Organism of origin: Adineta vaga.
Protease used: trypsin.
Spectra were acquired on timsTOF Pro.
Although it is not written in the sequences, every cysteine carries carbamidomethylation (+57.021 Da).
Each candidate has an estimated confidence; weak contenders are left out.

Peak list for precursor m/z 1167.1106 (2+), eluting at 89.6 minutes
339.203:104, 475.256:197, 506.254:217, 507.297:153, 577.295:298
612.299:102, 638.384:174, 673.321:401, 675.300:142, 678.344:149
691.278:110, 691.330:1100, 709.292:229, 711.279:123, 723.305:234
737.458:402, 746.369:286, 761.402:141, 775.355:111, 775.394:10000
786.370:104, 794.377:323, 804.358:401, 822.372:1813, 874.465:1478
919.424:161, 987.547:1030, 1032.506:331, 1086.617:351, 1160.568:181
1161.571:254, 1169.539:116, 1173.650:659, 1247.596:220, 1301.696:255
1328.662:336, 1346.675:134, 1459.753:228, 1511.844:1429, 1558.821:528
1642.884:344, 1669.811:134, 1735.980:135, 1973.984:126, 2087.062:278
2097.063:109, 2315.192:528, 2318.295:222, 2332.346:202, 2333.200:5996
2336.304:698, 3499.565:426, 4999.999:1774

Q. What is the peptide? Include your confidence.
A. FVLDSEMPLQSVLVPTAETTR
Posterior probability: 99%
Lower-ranked matches: none found

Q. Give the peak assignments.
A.
339.203,int. PLQ
475.256,b4
506.254,y4
577.295,y5
638.384,int. PLQSVL
673.321,b6-H2O
678.344,y6
691.330,b6
775.394,y7
794.377,a7
804.358,b7-H2O
822.372,b7
874.465,y8
919.424,b8
987.547,y9
1032.506,b9
1086.617,y10
1160.568,b10
1161.571,b10 iso1
1173.650,y11
1247.596,b11
1301.696,y12
1328.662,b12-H2O
1346.675,b12
1459.753,b13
1511.844,y14
1558.821,b14
1642.884,y15
1973.984,y18
2087.062,y19
2333.200,precursor

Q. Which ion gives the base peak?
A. The peak at m/z 775.394 belongs to y7, i.e. the last 7 residues (PTAETTR), charge 1+.